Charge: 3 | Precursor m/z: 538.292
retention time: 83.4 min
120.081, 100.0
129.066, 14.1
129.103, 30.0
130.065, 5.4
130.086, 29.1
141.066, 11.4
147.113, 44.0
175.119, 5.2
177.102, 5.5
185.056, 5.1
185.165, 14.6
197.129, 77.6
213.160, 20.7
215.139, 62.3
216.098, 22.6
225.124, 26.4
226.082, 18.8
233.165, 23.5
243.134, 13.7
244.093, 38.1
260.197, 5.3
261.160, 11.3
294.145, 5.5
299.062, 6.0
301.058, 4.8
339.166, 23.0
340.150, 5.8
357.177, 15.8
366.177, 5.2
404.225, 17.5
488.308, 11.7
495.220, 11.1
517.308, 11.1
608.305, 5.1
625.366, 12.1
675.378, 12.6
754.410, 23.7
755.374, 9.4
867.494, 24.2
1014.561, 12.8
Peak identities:
F immonium	120.08
a2	215.14
y1	147.11
NE internal	244.09
y1-H2O	129.10
y1-NH3	130.09
b2-H2O	225.12
y7	867.49
y6	754.41
LF-CO internal	233.17
b3-H2O	339.17
NE-CO internal	216.10
NE-H2O internal	226.08
b3	357.18
b2	243.13
y8	1014.56
y5	625.37
y4	488.31
LF internal	261.16
LEHD internal	495.22
b3-NH3	340.15
y2	260.20
HDL internal	366.18
Possible identities: {"ELNELFLEHDLLK": "99%"}
PTMs: none
Monoisotopic mass: 1611.8508 Da
Bond coverage: 9 of 12
Neutral mass: 1611.854 Da

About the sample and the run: Cleavage enzyme: trypsin. Instrument = Q Exactive.